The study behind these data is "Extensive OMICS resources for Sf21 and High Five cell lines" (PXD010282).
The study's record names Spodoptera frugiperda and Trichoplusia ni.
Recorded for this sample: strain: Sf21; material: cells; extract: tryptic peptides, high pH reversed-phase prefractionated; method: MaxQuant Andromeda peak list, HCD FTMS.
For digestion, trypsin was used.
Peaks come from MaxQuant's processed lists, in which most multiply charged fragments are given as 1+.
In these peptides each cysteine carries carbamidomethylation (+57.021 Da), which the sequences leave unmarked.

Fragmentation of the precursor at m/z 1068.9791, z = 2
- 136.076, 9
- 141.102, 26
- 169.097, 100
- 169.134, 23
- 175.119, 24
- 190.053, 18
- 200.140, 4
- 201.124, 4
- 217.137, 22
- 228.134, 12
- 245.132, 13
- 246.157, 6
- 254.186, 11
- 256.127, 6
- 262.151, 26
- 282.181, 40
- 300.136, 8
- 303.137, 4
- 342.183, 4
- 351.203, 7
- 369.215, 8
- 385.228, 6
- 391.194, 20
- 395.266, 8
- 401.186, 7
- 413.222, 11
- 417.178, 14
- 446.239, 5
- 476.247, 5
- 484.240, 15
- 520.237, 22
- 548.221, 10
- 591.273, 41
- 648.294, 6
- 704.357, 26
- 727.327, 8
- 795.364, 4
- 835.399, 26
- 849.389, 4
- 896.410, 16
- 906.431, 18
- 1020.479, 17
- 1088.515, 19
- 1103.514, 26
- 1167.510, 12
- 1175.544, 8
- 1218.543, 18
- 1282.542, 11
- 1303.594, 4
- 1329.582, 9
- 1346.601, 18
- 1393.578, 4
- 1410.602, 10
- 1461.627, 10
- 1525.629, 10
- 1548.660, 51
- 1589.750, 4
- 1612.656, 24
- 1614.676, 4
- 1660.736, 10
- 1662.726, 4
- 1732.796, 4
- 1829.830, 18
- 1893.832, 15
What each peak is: y1 (175.119), b1 (190.053), b2 (303.137), b3 (417.178), y4 (476.247), b4 (548.221), y15^2 (795.364), y7 (849.389), y10 (1088.515), y11 (1175.544), y12 (1303.594), y15 (1589.750)
Top candidate: (ac)-M(ox)INMSAQQSPAANMQSVDR
Confidence: 0.90
Molecular formula: C84H141N27O32S3
Mass error: +1.8 ppm
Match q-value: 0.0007
Species: Spodoptera frugiperda
Measured neutral mass: 2135.944 Da
Order not fixed by the main ion series: S5-Q7, P10-A12, N13-Q15, S16-D18